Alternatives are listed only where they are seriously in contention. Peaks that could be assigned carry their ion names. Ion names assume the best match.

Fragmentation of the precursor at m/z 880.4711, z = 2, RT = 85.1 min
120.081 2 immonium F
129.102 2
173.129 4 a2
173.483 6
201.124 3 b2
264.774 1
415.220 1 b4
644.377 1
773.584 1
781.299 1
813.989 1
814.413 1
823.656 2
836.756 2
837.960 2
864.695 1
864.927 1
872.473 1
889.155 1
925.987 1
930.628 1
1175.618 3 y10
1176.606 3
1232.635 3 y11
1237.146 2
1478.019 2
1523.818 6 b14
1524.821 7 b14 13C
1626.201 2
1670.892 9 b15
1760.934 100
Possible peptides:
* SLVDLGPPLM[+15.9949]EKQVFA [90%]
Modified residues: oxidation on M10; Error: +2.9 ppm; Bonds covered: 6 of 15; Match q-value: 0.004; Protein: Sickle tail protein homolog (KIAA1217, Q5T5P2); Residues: 532-547; Protein's organism: Homo sapiens; Order not fixed by the main ion series: S1-L2, V3-D4, P7-V14

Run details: The sample analysed here came from Homo sapiens. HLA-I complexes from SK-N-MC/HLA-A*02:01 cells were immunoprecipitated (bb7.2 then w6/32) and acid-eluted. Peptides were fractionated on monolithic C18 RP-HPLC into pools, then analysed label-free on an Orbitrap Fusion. Recorded for this sample: run type: fraction series; strain: SK-N-MC expressing HLA-A*02:01; material: cells; health: Ewing sarcoma; treatment: untreated; extract: HLA class I peptides (bb7.2 immunoprecipitation); fraction: 9. Enzyme: none (no digestion step). Run on Orbitrap Fusion.